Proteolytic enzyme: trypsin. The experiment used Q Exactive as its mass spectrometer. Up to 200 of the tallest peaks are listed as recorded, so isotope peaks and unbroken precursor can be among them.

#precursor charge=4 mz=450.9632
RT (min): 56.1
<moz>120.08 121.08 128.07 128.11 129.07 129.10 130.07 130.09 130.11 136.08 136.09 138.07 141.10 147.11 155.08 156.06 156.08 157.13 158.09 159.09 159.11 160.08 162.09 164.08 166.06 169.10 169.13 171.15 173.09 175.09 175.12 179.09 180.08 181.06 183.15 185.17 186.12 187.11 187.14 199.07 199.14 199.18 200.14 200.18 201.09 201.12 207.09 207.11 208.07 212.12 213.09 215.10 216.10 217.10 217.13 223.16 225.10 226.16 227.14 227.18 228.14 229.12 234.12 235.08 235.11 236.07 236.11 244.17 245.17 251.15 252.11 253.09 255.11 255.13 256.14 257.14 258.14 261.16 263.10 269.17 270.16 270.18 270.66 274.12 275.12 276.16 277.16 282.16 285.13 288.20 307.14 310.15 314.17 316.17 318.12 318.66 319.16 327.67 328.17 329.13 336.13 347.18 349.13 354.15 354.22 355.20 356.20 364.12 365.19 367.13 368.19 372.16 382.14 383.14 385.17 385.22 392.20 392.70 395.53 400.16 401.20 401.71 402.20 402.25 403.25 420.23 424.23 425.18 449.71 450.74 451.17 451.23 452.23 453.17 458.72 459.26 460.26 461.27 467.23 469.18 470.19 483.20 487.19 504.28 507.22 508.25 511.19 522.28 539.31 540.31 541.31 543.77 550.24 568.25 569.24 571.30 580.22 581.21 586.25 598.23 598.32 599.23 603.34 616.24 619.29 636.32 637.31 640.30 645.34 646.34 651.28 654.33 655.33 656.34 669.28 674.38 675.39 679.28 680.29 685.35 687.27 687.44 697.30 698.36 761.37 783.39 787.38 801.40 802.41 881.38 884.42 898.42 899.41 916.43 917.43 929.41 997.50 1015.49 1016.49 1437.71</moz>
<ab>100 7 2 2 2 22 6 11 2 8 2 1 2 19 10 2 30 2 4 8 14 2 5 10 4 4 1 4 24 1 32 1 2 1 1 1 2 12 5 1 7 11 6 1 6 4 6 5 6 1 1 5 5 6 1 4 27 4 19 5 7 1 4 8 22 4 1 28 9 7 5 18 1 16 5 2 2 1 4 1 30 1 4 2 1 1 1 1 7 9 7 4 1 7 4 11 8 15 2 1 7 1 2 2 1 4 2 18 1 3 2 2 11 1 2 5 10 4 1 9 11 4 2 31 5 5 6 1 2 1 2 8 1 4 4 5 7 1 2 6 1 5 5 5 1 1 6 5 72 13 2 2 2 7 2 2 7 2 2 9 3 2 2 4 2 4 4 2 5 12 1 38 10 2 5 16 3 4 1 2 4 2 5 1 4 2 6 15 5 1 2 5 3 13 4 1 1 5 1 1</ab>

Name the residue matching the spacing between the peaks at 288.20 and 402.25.
Measured gap 114.05 versus residue mass 114.04: a match to asparagine (N).

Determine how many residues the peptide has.
Number of residues: 15.

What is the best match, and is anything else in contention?
AEDHFSVVDFN(+0.98)HNIR - 0.99

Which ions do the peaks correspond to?
mz,ion
120.08,immonium F
121.08,immonium F isotope
158.09,y1-NH3
159.11,int SV-CO
169.10,int SV-H2O
171.15,int VV-CO
173.09,a2
175.12,y1
187.11,int SV
199.14,int VV
201.09,b2
207.11,int FS-CO
215.10,int VD
217.10,int FS-H2O
225.10,int DH-CO
235.11,int FS
236.11,int FS isotope
252.11,int HN
253.09,int DH
257.14,int HF-CO
263.10,int DF
270.16,y4++
270.66,y4++ isotope
285.13,int HF
288.20,y2
314.17,int VVD
319.16,y5-NH3++
327.67,y5++
328.17,y5++ isotope
364.12,int EDH-H2O
365.19,int HNI
367.13,int N(+0.98)HN
382.14,int EDH
385.22,y3-NH3
392.70,y6-NH3++
400.16,int DHF
401.20,y6++
401.71,y6++ isotope
402.25,y3
403.25,y3 isotope
425.18,a4
453.17,b4
458.72,y7++
487.19,int DHFS
508.25,y8++
522.28,y4-NH3
539.31,y4
540.31,y4 isotope
541.31,y4 2nd isotope
637.31,y5-NH3
654.33,y5
655.33,y5 isotope
656.34,y5 2nd isotope
687.27,b6
801.40,y6
802.41,y6 isotope
898.42,y7-H2O
899.41,y7-NH3
916.43,y7
1015.49,y8
1016.49,y8 isotope

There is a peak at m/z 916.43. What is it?
At m/z 916.43: y7, corresponding to the last 7 residues (DFNHNIR), charge 1+.

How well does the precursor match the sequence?
Theoretical m/z = 450.9630, thus error = +0.5 ppm.

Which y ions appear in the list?
y1, y2, y3, y4, y5, y6, y7 and y8.